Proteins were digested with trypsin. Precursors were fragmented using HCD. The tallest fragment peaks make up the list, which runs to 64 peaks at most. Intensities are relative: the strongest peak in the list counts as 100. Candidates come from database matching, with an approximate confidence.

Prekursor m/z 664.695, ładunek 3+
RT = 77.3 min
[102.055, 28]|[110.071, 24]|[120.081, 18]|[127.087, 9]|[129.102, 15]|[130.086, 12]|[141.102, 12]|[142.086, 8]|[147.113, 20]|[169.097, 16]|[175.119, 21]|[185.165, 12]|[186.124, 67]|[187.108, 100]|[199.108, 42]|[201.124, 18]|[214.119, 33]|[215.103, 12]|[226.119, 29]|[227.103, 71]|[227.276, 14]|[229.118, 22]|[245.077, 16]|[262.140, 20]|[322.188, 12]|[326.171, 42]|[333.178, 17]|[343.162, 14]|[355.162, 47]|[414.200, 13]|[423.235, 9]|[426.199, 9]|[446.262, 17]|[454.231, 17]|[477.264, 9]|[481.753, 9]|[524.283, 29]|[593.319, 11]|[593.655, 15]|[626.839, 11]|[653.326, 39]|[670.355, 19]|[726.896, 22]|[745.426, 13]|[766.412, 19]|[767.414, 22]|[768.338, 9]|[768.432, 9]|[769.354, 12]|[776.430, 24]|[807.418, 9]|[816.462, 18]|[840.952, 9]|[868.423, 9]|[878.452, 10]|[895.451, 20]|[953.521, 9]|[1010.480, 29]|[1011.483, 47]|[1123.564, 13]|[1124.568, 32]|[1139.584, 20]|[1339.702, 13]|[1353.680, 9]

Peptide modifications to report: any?
No, nothing to report.

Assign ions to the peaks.
y1: 147.11
y2: 262.14
y3: 333.18
y4: 446.26
y6: 745.43
y7: 816.46
y8: 953.52
y8++: 477.26
y10: 1139.58
y11++: 626.84
y12: 1339.70
y12++: 670.36
y13++: 726.90
y14++: 776.43
y15++: 840.95
y16+++: 593.32
b2: 215.10
y1-H2O: 129.10
y1-NH3: 130.09
a2: 187.11
VPE internal: 326.17
imm. E: 102.06
imm. H: 110.07
y16+++ isotope: 593.66

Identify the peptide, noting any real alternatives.
#1 DVPEVLSIADHAWILADK (prob. 90%)